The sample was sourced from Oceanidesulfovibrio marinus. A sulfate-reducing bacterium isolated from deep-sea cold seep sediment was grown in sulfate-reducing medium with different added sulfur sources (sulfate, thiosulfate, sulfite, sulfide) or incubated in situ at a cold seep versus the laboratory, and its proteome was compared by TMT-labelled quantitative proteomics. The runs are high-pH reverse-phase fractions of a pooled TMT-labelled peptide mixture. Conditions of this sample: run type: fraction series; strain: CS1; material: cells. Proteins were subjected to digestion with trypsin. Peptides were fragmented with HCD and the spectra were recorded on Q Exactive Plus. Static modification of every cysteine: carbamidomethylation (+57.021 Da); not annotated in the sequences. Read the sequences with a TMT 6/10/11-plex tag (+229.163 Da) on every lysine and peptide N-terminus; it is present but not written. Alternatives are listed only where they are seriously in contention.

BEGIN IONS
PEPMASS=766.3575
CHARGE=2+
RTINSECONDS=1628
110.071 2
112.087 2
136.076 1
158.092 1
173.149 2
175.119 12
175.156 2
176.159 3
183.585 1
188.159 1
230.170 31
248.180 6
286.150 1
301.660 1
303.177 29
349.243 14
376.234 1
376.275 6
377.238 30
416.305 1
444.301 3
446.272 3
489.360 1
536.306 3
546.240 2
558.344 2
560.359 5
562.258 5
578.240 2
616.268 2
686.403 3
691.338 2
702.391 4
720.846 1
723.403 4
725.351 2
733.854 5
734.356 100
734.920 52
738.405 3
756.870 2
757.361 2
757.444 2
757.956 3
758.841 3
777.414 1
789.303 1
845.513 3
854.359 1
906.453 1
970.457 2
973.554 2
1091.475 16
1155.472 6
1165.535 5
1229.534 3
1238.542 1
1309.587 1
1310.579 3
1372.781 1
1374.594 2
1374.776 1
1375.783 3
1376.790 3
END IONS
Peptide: FPGM[+15.9949]YESGDGAR 90%
Molecular formula: C63[13C]4H99N16[15N]O22S; Calculated monoisotopic mass: 1530.6976 Da; Error: +1.9 ppm; Bond coverage: 5 of 11; Protein: Acetyl-coenzyme A synthetase (acs, A0ABX6NI47); Observed mass: 1530.700 Da
Ion assignments: 112.09 -> Imm-R-NH3; 136.08 -> Imm-Y; 158.09 -> y1-NH3; 175.12 -> y1; 230.17 -> whole tag; 286.15 -> y3-NH3; 303.18 -> y3; 349.24 -> a1; 377.24 -> b1; 546.24 -> y11-CH4SO²⁺; 562.26 -> y6; 578.24 -> y11²⁺; 734.36 -> p-CH4SO²⁺; 777.41 -> b5-CH4SO; 854.36 -> y8; 906.45 -> b6-CH4SO; 970.46 -> b6; 1091.48 -> y11-CH4SO; 1155.47 -> y11; 1165.54 -> b9-CH4SO; 1229.53 -> b9